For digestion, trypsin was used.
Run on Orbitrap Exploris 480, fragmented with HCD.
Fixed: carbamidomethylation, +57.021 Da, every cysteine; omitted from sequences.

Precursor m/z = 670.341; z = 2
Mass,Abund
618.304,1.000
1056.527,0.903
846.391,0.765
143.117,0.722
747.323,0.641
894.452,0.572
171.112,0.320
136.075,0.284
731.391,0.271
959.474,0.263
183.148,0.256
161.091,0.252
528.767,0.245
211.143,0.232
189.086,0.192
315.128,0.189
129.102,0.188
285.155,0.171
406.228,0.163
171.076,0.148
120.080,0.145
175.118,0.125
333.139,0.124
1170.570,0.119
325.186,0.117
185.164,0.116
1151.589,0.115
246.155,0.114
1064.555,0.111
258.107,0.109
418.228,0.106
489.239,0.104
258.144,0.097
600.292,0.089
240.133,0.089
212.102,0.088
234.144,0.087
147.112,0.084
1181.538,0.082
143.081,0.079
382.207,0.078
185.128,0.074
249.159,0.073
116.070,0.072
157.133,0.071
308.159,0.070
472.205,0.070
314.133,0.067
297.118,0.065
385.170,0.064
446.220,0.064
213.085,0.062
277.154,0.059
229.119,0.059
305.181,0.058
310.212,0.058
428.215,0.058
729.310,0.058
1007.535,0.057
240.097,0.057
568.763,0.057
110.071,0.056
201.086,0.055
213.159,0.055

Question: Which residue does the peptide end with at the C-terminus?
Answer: Lysine, symbol K.

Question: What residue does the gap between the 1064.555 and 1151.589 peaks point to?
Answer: The gap equals 87.034 and corresponds to serine (S), which has a residue mass of 87.032.

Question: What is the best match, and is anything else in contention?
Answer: TSSGIYLPDTASK
Reliability: confident, 99%

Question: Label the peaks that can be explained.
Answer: y1 147.112, y2 234.144, y3 305.181, y4 406.228, y6 618.304, y7 731.391, y8 894.452, y9 1007.535, y10 1064.555, y11 1151.589, b2 189.086, b4 333.139, b5 446.220, y1-18 129.102, y6-18 600.292, b2-18 171.076, b3-18 258.107, b4-18 315.128, b5-18 428.215, a2 161.091, a5 418.228, int SGI-18 240.133, int SGI 258.144, int PDT 314.133, int PDTA 385.170, int PDTAS 472.205, immonium Y 136.075

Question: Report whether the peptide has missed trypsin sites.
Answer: None present.